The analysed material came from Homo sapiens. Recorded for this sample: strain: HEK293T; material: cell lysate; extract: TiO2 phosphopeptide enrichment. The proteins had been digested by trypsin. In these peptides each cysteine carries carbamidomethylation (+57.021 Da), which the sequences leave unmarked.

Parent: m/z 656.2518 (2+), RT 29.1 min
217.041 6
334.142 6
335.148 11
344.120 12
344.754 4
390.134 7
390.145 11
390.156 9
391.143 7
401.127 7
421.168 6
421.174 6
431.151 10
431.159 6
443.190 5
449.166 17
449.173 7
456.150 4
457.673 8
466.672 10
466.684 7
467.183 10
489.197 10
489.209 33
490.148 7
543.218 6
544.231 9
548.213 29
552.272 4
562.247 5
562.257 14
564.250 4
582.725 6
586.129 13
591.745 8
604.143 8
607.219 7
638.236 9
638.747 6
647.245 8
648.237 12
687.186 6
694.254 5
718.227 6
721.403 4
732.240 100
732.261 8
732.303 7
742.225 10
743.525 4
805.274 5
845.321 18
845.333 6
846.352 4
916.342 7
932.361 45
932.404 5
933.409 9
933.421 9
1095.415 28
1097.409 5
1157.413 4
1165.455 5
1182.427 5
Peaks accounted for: 390.145 [y2 +Y[Phospho]K] | 489.209 [y3 +V] | 732.240 [y4 +Y[Phospho]] | 845.321 [y5 +I] | 932.361 [y6 +S] | 466.684 [y6++] | 1095.415 [y7 +Y] | 548.213 [y7++] | 467.183 [b4] | 457.673 [y6-H2O++] | 582.725 [y8-H2O++] | 449.166 [b4-H2O] | 562.247 [b5-H2O] | 805.274 [b6-H2O] | 647.245 [prec-H2O++] | 543.218 [internal SIY[Phospho]V] | 607.219 [internal YSIY[Phospho]]
Best match: ESYSIY[Phospho]VY[Phospho]K
Confidence: almost certain, 99%
Mods: phosphorylation on Y6 and phosphorylation on Y8; Formula: C55H80N10O23P2; Monoisotopic mass: 1310.4873 Da; Precursor mass error: +1.3 ppm; Bond coverage: 6 of 8; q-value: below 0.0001; Order taken from the database: E1-S2, Y8-K9